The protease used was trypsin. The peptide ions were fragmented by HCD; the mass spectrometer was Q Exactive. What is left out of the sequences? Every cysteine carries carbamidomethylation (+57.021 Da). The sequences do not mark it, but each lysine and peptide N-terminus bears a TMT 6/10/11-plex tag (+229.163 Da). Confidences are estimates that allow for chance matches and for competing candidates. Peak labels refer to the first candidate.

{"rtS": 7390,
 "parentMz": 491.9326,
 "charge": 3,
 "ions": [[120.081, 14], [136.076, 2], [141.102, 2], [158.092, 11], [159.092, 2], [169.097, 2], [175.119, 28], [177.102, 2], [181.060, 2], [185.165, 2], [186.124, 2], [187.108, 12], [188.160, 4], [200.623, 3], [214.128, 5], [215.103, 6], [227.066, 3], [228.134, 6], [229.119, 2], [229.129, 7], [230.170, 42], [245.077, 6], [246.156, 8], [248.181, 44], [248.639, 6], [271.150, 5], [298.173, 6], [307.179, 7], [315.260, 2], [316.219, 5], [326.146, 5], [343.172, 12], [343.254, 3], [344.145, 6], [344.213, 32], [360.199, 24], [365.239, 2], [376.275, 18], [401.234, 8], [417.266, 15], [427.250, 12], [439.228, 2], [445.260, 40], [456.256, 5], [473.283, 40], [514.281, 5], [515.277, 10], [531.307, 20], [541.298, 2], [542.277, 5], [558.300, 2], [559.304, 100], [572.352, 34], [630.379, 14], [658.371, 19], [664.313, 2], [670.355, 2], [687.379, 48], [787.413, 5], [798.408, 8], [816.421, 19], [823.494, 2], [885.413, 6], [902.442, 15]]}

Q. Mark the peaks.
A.
175.119 → y1 +R
246.156 → y2 +A
360.199 → y3 +N
473.283 → y4 +L
572.352 → y5 +V
687.379 → y6 +D
816.421 → y7 +E
344.213 → b1 +N
445.260 → b2 +T
559.304 → b3 +N
658.371 → b4 +V
787.413 → b5 +E
902.442 → b6 +D
158.092 → y1-NH3
229.129 → y2-NH3
343.172 → y3-NH3
456.256 → y4-NH3
670.355 → y6-NH3
798.408 → y7-H2O
427.250 → b2-H2O
541.298 → b3-H2O
542.277 → b3-NH3
885.413 → b6-NH3
316.219 → a1
417.266 → a2
531.307 → a3
630.379 → a4
187.108 → internal DV-CO
215.103 → internal DV
227.066 → internal ED-H2O
228.134 → internal LN
229.119 → internal VE
245.077 → internal ED
344.145 → internal VED
230.170 → tag ion

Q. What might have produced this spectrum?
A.
1. NTNVEDVLNAR (99%)

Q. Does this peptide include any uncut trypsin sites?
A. The peptide contains none.

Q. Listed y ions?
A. y1, y2, y3, y4, y5, y6 and y7.

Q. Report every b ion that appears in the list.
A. b1, b2, b3, b4, b5 and b6.

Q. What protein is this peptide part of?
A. Coiled-coil domain-containing protein 43 (CCDC43, Q96MW1), residues 167 to 177.